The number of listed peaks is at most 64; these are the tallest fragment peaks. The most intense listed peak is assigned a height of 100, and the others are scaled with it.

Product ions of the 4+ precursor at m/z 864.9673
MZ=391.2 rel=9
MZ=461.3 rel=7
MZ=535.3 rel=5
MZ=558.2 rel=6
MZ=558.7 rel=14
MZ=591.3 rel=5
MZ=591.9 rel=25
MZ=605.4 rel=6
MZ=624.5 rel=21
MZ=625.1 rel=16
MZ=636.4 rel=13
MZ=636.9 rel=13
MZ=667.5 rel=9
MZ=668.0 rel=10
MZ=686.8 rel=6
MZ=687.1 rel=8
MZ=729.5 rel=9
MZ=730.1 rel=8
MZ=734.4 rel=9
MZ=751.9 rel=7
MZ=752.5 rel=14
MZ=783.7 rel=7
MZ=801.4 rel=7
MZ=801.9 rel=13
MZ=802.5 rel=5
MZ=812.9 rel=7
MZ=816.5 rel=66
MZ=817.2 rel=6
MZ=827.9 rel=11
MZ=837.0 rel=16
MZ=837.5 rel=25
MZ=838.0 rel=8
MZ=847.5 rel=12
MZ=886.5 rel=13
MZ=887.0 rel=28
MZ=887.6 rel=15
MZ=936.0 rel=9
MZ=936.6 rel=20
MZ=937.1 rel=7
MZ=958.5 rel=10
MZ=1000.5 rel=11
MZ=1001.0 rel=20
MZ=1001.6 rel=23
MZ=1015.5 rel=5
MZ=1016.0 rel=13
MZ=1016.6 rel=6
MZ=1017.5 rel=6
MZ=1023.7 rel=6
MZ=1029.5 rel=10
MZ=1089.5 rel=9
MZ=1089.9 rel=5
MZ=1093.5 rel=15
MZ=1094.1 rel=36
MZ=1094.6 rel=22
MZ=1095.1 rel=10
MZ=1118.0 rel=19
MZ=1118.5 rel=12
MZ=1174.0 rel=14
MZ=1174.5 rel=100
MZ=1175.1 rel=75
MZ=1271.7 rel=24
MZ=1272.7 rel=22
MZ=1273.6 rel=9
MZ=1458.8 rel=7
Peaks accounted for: y3 +SER 391.2 | y5 +TL 605.4 | y6 +E 734.4 | y7 +I 847.5 | y10 +VDL 1174.5 | y11 +P 1271.7 | y11²⁺ 636.4 | y13²⁺ +GE 729.5 | b11²⁺ 751.9 | b12²⁺ +V 801.4 | b13²⁺ +A 837.0 | b14²⁺ +V 887.0 | b15²⁺ +V 936.0 | b16²⁺ +E 1001.0 | b17²⁺ +G 1029.5 | b18²⁺ +E 1094.1 | y11 13C 1272.7
Candidate: (tmtpro)-TVHYGIVAEEVVAVVEGEPVDLIETLSER (99%)
PTMs: a TMTpro tag on the N-terminus; Precursor error: +1.2 ppm; Explained intensity: 34%; Bond coverage: 13 of 28; Protein match: 7,8-dihydroneopterin aldolase (KY5_4456c, A0A291QDB3); Observed mass: 3455.840 Da; Residues whose order the peaks leave open: T1-V11, V20-L22, T25-L26, S27-R29

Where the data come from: The sample under study is from Streptomyces formicae. The sample: material: whole-cell biomass; medium: SFM agar; time: 5 days growth. The peptides come from proteins digested with trypsin. Acquisition details: instrument Orbitrap Eclipse, fragmentation CID. Fragments were measured at unit resolution, so match them within 0.5 m/z.